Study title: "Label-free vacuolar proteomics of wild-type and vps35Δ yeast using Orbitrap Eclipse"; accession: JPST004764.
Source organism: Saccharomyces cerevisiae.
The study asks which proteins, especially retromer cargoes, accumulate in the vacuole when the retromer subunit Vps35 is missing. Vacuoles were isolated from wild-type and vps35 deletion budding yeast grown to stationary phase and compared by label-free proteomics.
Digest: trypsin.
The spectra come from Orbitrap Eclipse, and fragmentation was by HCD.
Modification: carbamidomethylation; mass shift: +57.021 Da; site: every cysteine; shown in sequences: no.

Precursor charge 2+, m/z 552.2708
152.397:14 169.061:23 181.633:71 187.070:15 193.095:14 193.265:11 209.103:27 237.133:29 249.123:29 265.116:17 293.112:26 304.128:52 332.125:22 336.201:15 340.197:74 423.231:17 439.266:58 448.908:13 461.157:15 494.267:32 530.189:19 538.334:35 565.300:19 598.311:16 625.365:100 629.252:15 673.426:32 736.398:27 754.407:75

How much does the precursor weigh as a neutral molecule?
It is 1102.527 Da, since (m/z − 1.00728) × 2 gives that value.

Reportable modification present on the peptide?
No modifications to list.

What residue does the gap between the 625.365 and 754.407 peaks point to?
That is a gap of 129.042, so it matches glutamate (E) (residue mass 129.043).

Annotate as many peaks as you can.
340.197: y3 | 439.266: y4 | 538.334: y5 | 625.365: y6 | 754.407: y7 | 187.070: b2 | 736.398: y7-H2O | 169.061: b2-H2O | 332.125: b3-H2O | 209.103: int. HA | 237.133: int. VH | 265.116: int. YE-CO | 293.112: int. YE | 336.201: int. VVH | 423.231: int. SVVH

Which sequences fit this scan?
EGYESVVHAL (prob. 99%)

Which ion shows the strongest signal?
m/z: 625.365 | Ion: y6 | Description: the last 6 residues (SVVHAL), charge 1+